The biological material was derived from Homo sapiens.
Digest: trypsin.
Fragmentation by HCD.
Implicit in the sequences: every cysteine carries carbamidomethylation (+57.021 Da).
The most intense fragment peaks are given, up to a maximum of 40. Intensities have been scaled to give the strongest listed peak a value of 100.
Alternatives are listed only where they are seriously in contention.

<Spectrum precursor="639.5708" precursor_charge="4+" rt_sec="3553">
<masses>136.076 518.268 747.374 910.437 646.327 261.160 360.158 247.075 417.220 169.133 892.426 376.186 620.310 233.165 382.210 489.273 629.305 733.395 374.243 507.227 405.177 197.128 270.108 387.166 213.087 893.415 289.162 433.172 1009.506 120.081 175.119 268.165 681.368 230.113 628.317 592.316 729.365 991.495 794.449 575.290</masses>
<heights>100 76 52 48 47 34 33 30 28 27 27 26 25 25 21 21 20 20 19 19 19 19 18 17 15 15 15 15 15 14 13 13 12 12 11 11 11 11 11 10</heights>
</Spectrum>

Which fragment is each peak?
y1 +R = 175.12, y2 +N = 289.16, y3 +Q = 417.22, y4 +T = 518.27, y5 +Q = 646.33, y6 +T = 747.37, y7 +Y = 910.44, y8 +V = 1009.51, b2 +MD = 247.08, b3 +I = 360.16, b4 +F = 507.23, b5 +L = 620.31, b6 +L = 733.40, y5-H2O = 628.32, y5-NH3 = 629.31, y6-H2O = 729.37, y7-H2O = 892.43, y7-NH3 = 893.42, y8-H2O = 991.50, a5 = 592.32, internal PV-CO = 169.13, internal PV = 197.13, internal PD = 213.09, internal TQ = 230.11, internal IF-CO = 233.17, internal IF = 261.16, internal PVA = 268.17, internal PDG = 270.11, internal IFL = 374.24, internal DIF = 376.19, internal PVAN = 382.21, internal PDGY = 433.17, internal DIFL = 489.27, imm. F = 120.08, imm. Y = 136.08

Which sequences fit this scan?
MDIFLLPVANPDGYVYTQTQNR - 0.99